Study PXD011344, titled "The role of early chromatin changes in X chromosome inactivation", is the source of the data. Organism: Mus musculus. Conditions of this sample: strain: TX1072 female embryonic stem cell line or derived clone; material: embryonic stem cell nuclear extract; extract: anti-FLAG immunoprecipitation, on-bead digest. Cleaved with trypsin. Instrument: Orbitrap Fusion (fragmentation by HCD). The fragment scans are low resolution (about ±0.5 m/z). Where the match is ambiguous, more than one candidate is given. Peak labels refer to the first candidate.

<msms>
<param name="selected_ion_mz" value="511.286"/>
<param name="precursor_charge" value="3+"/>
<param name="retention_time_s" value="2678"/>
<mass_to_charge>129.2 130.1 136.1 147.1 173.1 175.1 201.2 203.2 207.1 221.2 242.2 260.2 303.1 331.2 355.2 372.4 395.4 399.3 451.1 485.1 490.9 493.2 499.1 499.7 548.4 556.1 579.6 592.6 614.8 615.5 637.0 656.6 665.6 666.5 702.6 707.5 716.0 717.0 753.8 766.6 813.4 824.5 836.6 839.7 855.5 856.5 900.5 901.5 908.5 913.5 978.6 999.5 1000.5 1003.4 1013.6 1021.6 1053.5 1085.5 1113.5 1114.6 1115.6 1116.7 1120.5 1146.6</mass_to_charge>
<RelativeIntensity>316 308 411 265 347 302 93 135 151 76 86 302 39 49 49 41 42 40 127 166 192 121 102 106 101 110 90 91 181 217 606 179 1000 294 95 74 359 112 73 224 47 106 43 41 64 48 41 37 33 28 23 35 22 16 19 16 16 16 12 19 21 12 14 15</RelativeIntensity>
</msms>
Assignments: [(637.0, "y10 2+"), (260.2, "b2"), (175.1, "y1"), (615.5, "b10 2+"), (493.2, "y8 2+"), (702.6, "y11 2+"), (242.2, "b2-H2O"), (395.4, "b6 2+"), (372.4, "y6 2+"), (303.1, "y2"), (999.5, "b8-H2O"), (1000.5, "b8-H2O iso1")]
What it could be:
1. QMRMELVEVLKR, probability 90%
2. QMRMELEVVLKR, probability 10%
The order of two neighbouring residues is in doubt.
Mods: none
Formula: C65H118N20O18S2
Bond coverage: 6 of 11
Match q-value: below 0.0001
Protein: NADH dehydrogenase [ubiquinone] 1 alpha subcomplex subunit 12 (Ndufa12, Q5M9K5)
Position in protein: 2-13
Protein's organism: Mus musculus
Order not fixed by the main ion series: R3-M4, E5-L6, V7-L10